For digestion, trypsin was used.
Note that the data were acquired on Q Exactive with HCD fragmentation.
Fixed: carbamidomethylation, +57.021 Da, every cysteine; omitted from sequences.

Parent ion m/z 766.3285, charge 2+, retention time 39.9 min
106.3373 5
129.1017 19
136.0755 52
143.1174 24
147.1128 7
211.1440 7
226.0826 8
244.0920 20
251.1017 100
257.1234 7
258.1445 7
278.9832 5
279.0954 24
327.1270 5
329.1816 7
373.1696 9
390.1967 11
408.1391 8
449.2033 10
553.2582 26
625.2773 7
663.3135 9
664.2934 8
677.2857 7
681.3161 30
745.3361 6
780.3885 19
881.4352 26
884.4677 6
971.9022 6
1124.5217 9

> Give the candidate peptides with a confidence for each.
#1 DYENETVQYNEK: very strong, 99%

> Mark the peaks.
a(2) 251.1017; immonium Y 136.0755; y(5) 681.3161; y(7) 881.4352; y(4) 553.2582; b(2) 279.0954; int(EN) 244.0920; y(1)-18 129.1017; y(6) 780.3885; y(3) 390.1967; y(3)-17 373.1696; y(5)-18 663.3135; y(9) 1124.5217; b(3) 408.1391; int(EN-18) 226.0826; y(5)-17 664.2934; y(1) 147.1128; int(TVQ) 329.1816; y(2)-18 258.1445

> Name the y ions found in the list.
y1, y3, y4, y5, y6, y7 and y9.